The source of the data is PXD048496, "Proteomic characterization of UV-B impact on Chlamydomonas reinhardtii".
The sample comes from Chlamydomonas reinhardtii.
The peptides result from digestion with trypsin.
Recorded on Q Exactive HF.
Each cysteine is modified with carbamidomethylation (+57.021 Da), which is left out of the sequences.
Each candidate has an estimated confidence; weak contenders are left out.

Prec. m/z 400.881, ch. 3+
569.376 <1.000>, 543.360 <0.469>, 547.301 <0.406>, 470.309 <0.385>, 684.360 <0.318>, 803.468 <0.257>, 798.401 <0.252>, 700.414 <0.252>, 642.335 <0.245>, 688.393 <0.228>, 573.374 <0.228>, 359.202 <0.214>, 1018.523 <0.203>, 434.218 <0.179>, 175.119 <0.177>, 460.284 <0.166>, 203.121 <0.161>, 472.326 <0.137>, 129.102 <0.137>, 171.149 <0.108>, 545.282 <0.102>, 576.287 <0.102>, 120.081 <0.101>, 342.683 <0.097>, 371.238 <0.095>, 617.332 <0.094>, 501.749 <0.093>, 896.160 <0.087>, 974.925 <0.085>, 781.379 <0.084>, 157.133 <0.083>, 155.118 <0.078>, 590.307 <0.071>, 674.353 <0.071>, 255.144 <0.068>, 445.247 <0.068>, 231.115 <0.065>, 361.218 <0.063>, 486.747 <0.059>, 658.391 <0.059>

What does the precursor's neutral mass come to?
Multiplying (m/z − 1.00728) by 3 gives a neutral mass of 1199.621 Da.

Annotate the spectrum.
y1 = 175.12, y3 = 434.22, y4 = 547.30, y5 = 684.36, y5(2+) = 342.68, y6 = 798.40, y8(2+) = 501.75, y6-17 = 781.38, a2 = 171.15, Imm-F = 120.08

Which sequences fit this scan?
VVGFNHIQMR
Confidence in the match: 99%

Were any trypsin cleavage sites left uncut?
Missed cleavages: none.

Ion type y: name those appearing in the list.
y1, y3, y4, y5, y6 and y8.